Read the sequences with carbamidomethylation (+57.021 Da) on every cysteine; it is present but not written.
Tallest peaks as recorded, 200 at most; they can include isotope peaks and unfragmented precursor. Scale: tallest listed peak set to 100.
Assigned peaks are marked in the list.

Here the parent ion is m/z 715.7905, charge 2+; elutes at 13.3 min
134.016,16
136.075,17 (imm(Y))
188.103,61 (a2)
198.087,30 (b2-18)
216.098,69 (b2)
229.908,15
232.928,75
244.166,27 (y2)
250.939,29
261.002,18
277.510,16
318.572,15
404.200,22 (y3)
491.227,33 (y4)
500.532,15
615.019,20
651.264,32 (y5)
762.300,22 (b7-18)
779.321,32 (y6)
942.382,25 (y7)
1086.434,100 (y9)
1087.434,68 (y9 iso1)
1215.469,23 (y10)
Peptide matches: {"NTEGSYQCSCPK": "99%"}
PTMs: only the fixed ones | Molecular formula: C56H87N17O23S2 | Precursor error: +4.4 ppm | Explained intensity: 72%

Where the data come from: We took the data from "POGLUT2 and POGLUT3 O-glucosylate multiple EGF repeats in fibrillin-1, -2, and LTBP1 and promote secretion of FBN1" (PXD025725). In terms of species, the sample is from Homo sapiens. Conditions of this sample: strain: HEK293T; material: recombinant protein purified from conditioned medium; genotype: wild type; protein: FBN1 C-terminal fragment. Protease for the digest: trypsin. Spectra from Q Exactive, fragmentation method HCD.